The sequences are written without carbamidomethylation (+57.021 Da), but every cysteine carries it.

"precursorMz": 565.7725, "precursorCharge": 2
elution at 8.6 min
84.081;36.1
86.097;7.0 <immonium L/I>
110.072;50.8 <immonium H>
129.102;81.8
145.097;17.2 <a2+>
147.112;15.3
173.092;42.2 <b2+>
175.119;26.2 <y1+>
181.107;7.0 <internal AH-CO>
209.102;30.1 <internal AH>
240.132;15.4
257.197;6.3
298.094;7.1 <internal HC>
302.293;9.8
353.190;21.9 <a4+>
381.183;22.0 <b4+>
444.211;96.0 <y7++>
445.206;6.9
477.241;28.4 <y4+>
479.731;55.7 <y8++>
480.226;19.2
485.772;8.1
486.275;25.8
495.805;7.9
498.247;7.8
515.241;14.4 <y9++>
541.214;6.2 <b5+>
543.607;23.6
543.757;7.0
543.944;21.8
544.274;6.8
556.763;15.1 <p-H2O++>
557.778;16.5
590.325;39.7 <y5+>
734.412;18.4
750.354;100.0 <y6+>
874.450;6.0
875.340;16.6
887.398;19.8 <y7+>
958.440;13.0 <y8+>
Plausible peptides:
1) TAAHCISNTR, 0.99
Modifications: only the fixed ones | Molecular formula: C44H75N17O16S | Calculated monoisotopic mass: 1129.5298 Da | Error: +0.5 ppm | Bond coverage: 7 of 9 | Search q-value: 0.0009 | Protein: Chymotrypsin-C (CTRC, Q99895) | Precursor neutral mass: 1129.530 Da

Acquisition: Enzyme used for proteolysis: trypsin.